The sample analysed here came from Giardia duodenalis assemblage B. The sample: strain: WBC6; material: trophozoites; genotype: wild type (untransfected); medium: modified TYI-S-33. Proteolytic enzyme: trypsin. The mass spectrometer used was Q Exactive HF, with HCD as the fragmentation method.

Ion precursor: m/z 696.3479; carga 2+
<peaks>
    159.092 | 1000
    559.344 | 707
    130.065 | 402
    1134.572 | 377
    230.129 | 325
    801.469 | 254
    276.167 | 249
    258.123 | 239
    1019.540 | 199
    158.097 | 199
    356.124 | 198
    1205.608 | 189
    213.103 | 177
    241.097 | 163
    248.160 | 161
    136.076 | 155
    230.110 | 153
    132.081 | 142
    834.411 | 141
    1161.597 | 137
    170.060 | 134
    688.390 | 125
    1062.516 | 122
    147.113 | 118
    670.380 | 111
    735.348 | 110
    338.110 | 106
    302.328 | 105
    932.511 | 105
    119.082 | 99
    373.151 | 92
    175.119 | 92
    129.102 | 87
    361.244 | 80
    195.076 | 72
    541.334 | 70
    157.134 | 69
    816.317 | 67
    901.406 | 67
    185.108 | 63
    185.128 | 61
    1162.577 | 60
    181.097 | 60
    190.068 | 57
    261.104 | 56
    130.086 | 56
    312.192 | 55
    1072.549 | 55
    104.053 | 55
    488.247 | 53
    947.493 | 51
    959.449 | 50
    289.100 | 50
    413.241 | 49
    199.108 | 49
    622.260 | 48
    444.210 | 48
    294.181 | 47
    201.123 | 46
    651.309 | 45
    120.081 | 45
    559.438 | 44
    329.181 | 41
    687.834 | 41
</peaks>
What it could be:
1) WADSMLEPTLTK	0.99
Elemental formula: C62H98N14O20S
Calculated mass: 1390.6803 Da
Matched intensity: 54%
Order taken from the database: P8-T9
Labelled peaks: y(1)+ (147.113), y(2)+ (248.160), y(3)+ (361.244), y(5)+ (559.344), y(6)+ (688.390), y(7)+ (801.469), y(8)+ (932.511), y(9)+ (1019.540), y(10)+ (1134.572), y(11)+ (1205.608), b(2)+ (258.123), b(3)+ (373.151), y(1)-H2O+ (129.102), y(1)-NH3+ (130.086), y(5)-H2O+ (541.334), y(6)-H2O+ (670.380), a(2)+ (230.129), precursor-NH3++ (687.834), internal-PT-H2O (181.097), internal-PT (199.108), internal-PTL-H2O (294.181), internal-PTL (312.192), internal-PTLT (413.241), imm M (104.053), imm W (159.092)
Probably co-isolated: TQVDIVLEC[Carbamidomethyl]TGR, 2+, precursor 695.85. Ions: y(1)+ (175.119), b(3)+ (329.181), b(4)+ (444.210), y(5)+ (622.260), y(6)+ (735.348), y(7)+ (834.411), y(8)+ (947.493), y(10)+ (1161.597)